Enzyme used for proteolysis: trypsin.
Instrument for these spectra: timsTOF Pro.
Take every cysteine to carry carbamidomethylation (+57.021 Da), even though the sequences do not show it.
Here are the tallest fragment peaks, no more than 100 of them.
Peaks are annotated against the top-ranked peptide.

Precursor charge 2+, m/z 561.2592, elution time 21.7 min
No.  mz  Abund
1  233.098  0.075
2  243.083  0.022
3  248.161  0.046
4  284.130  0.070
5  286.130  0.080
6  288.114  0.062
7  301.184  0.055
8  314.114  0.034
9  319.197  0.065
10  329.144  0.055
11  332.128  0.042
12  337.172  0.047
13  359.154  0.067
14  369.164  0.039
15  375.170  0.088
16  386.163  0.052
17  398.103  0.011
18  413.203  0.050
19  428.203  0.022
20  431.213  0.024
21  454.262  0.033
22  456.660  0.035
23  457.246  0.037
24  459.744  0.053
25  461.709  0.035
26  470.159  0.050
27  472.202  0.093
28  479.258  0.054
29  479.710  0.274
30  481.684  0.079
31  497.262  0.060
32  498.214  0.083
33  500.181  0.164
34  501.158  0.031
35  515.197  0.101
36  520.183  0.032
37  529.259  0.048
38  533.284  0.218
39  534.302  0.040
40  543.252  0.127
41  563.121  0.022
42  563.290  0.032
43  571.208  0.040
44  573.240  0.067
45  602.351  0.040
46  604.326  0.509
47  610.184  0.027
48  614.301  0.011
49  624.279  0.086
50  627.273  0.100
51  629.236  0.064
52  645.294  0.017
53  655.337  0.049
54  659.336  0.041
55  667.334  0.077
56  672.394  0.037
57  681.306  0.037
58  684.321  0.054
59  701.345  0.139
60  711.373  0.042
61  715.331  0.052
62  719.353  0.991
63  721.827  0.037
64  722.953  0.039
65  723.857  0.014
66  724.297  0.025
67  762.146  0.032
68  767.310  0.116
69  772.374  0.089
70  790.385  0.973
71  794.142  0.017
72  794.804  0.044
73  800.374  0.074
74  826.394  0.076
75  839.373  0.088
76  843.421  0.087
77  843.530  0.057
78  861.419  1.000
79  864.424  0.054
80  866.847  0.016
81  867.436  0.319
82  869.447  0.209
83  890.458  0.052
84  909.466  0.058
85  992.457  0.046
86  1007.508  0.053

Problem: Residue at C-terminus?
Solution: K (lysine).

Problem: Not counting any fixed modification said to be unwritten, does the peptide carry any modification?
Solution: None to report.

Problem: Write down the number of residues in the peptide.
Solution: 11 residues.

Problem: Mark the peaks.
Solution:
- y2, 248.16
- y3, 319.20
- y5, 533.28
- y6, 604.33
- y7, 719.35
- y8, 790.39
- y9, 861.42
- y9++, 431.21
- y10, 992.46
- b3, 332.13
- y3-H2O, 301.18
- y7-H2O, 701.35
- y8-H2O, 772.37
- y9-H2O, 843.42
- b2-H2O, 243.08
- b3-H2O, 314.11
- b5-H2O, 500.18
- b6-H2O, 571.21
- a2, 233.10
- int DAT, 288.11
- int AADA, 329.14

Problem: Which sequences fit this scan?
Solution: EMAADAVDATK
Reliability: confident

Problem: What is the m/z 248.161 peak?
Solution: At m/z 248.161 the ion is y2, which denotes the last 2 residues (TK), charge 1+.

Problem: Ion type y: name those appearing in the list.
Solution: y2, y3, y5, y6, y7, y8, y9 and y10.

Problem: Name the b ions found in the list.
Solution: b3.

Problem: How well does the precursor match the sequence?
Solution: Error -2.8 ppm vs. calculated m/z 561.2608.